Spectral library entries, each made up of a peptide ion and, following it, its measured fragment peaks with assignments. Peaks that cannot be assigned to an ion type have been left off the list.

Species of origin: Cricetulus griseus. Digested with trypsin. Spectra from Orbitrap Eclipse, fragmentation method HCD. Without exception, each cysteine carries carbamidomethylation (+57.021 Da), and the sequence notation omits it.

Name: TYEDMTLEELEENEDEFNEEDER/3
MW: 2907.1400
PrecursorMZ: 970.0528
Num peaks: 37
215.139 17 internal TL
226.081 19 internal EN-H2O
237.123 82 a2
243.134 30 internal LE
244.092 29 internal EN
245.076 11 internal ED
259.092 28 internal EE
265.118 28 b2
304.162 68 y2
355.123 14 internal EEN-H2O
372.177 28 internal LEE
373.133 13 internal EEN
419.187 32 y3
509.187 16 b4
548.231 49 y4
677.271 44 y5
723.271 14 b6-H2O
741.281 18 b6
791.319 100 y6
836.353 29 b7-H2O
920.386 12 y7-H2O
921.365 13 y7-NH3
938.378 85 y7
965.387 31 b8-H2O
983.413 14 b8
1049.413 18 y8-H2O
1067.420 58 y8
1094.442 22 b9-H2O
1112.442 30 b9
1182.449 91 y9
1311.496 29 y10
1425.543 48 y11
1537.577 13 y12-NH3
1554.569 26 y12
1666.615 10 y13-NH3
1683.624 15 y13
1684.627 23 y13 isotope
Posterior probability: 0.99

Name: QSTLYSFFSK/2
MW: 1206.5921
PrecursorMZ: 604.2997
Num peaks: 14
129.102 100 y1-H2O
130.086 18 y1-NH3
136.075 95 Y immonium
147.113 54 y1
199.070 16 b2-NH3
234.145 44 y2
381.214 35 y3
528.277 23 y4
595.300 76 precursor-H2O++
615.312 78 y5
778.375 91 y6
891.451 30 y7
992.507 28 y8
1079.545 25 y9
Posterior probability: 0.99

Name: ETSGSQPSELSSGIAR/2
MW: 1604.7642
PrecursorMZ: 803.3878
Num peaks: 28
175.118 3 y1
185.092 2 internal PS
213.087 4 b2-H2O
231.098 2 b2
246.156 3 y2
258.142 3 internal SGI
300.119 3 b3-H2O
357.139 7 b4-H2O
360.151 3 internal SGSQ
416.262 2 y4
444.172 7 b5-H2O
462.179 2 b5
503.292 4 y5
508.770 6 y10++
563.795 4 y11-H2O++
572.227 6 b6-H2O
590.232 2 b6
590.331 10 y6
703.410 7 y7
832.455 4 y8
919.481 6 y9
998.527 3 y10-H2O
1016.533 100 y10
1127.566 4 y11-NH3
1144.591 8 y11
1231.627 3 y12
1288.644 4 y13
1375.681 4 y14
Posterior probability: 0.99

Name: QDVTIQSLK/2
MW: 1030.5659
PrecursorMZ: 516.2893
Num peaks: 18
129.102 92 y1-H2O
130.086 29 y1-NH3
147.113 63 y1
226.081 16 b2-H2O
227.066 16 b2-NH3
244.093 30 b2
260.198 13 y2
347.228 20 y3
427.183 20 b4-NH3
458.263 13 y4-NH3
475.288 34 y4
507.286 100 precursor-H2O++
540.270 13 b5-NH3
588.372 31 y5
689.420 67 y6
754.378 12 b7-H2O
788.485 26 y7
903.511 17 y8
Posterior probability: 0.99

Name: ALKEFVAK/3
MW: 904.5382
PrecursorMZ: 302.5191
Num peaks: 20
101.107 5 K immonium
102.055 6 E immonium
120.081 84 F immonium
129.102 100 y1-H2O
130.086 18 y1-NH3
147.113 40 y1
157.133 23 a2
185.127 5 b2
200.140 6 y2-H2O
201.123 6 y2-NH3
218.150 32 y2
317.217 6 y3
352.703 11 y6-NH3++
376.187 5 internal EFV
417.755 6 y7++
442.266 6 b4
464.285 5 y4
575.318 6 y5-H2O
589.334 8 b5
593.325 18 y5
Posterior probability: 0.99